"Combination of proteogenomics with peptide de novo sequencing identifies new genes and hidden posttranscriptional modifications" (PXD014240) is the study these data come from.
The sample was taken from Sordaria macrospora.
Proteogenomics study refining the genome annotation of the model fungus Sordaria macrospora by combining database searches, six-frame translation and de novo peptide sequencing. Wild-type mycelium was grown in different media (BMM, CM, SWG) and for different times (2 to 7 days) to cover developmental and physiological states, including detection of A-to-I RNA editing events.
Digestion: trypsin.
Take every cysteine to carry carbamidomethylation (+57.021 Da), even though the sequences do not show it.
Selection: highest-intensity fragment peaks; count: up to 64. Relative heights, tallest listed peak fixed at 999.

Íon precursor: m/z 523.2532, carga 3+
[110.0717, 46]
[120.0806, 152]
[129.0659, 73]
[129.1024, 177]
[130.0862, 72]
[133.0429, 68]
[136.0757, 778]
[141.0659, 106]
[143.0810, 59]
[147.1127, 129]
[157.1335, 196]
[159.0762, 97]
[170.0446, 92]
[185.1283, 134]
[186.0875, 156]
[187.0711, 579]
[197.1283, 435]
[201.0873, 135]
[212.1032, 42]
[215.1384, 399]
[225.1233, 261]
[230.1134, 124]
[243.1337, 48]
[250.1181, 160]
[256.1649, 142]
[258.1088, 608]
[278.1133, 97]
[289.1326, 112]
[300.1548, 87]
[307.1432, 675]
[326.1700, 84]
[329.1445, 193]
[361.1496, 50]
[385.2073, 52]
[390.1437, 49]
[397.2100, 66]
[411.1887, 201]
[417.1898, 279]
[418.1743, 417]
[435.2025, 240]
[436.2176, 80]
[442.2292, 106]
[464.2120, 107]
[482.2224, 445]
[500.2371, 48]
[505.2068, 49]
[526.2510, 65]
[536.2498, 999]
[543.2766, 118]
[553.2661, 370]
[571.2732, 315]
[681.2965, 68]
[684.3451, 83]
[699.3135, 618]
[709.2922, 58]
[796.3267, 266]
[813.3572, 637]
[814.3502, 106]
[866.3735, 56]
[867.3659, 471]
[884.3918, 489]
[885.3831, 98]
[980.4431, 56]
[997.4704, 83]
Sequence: ELGEAALANYTQCK (firm)
PTMs: only the fixed ones | Monoisotopic mass: 1566.7348 Da | Precursor error: +1.9 ppm | Explained intensity: 86% | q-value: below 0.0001 | Species: Sordaria macrospora | Order taken from the database: E1-L2, E4-A5
Identified fragments:
mz,ion
129.1024,y1-18
130.0862,y1-17
133.0429,imm. C(cam)
136.0757,imm. Y
143.0810,int(AA)
147.1127,y1
157.1335,int(AL-28)
159.0762,int(GE-28)
185.1283,int(AL)
186.0875,int(AN)
187.0711,int(GE)
201.0873,int(EA)
212.1032,int(TQ-18)
215.1384,a2
225.1233,b2-18
230.1134,int(TQ)
243.1337,b2
250.1181,int(NY-28)
256.1649,int(AAL)
258.1088,int(GEA)
278.1133,int(NY)
289.1326,y2-18
300.1548,b3
307.1432,y2
329.1445,int(GEAA)
385.2073,int(EAAL)
390.1437,int(TQC)
411.1887,b4-18
417.1898,y3-18
418.1743,y3-17
435.2025,y3
482.2224,b5-18
500.2371,b5
526.2510,y9-17(2+)
536.2498,y4
543.2766,a6
553.2661,b6-18
571.2732,b6
681.2965,y5-18
699.3135,y5
796.3267,y6-17
813.3572,y6
867.3659,y7-17
884.3918,y7
980.4431,y8-17
997.4704,y8